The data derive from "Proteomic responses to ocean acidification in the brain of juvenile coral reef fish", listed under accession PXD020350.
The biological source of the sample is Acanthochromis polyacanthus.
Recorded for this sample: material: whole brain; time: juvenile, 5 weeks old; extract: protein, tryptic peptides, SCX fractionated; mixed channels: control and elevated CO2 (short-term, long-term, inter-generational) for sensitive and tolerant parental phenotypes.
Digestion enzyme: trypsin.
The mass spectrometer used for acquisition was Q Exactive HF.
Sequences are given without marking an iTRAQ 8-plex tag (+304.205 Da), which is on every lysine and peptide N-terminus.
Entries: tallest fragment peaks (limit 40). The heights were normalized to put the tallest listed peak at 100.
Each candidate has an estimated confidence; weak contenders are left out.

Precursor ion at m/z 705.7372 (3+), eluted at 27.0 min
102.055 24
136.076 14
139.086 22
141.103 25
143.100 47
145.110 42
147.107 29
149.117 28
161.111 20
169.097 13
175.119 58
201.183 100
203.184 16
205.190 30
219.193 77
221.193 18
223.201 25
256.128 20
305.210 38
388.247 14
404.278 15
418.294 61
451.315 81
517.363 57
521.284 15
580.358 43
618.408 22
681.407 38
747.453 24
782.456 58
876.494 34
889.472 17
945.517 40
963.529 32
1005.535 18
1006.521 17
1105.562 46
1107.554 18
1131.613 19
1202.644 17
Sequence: LVTEESVSAITTEK
Certainty: 0.99
Mods: only the fixed ones
Precursor error: -1.6 ppm
Matched intensity: 44%
Bond coverage: 10 of 13
Protein match: Ankyrin 1, erythrocytic b (ANK1, A0A3Q1FFC6)
Location: 598-611
Taxon: Acanthochromis polyacanthus
Annotated peaks: 451.32 is y_1 | 418.29 is b_1 | 782.46 is y_4 | 517.36 is b_2 | 580.36 is y_2 | 945.52 is b_6-H2O | 305.21 is intact tag | 681.41 is y_3 | 876.49 is b_5 | 963.53 is b_6 | 102.06 is immonium E | 747.45 is b_4 | 618.41 is b_3 | 1131.61 is b_8-H2O | 1202.64 is b_9-H2O